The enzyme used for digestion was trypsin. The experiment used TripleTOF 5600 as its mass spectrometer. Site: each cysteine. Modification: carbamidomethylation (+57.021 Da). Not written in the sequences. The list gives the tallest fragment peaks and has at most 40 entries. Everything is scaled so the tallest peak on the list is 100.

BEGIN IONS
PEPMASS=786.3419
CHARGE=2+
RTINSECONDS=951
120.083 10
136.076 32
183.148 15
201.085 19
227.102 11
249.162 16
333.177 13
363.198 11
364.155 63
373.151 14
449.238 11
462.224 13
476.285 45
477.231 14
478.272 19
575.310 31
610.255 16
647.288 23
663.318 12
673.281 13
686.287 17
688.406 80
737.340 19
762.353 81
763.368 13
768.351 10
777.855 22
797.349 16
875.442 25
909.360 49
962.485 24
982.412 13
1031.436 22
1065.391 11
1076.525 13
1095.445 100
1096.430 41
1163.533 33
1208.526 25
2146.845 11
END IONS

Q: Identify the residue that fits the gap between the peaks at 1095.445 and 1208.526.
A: Difference 113.081, in line with leucine or isoleucine (L/I) (residue mass 113.084).

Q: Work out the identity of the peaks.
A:
- y(3), 333.177
- y(4), 462.224
- y(6), 647.288
- y(8), 909.360
- y(9), 1095.445
- y(10), 1208.526
- y(11)²⁺, 686.287
- b(2), 201.085
- b(3), 364.155
- b(4), 477.231
- b(5), 663.318
- b(8), 982.412
- y(7)-NH3²⁺, 373.151
- a(4), 449.238
- imm(Y), 136.076

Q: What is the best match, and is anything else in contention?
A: AEYIWM[Oxidation]DGQEGQ[Deamidated]K [85%]; else another sequence or form [15%]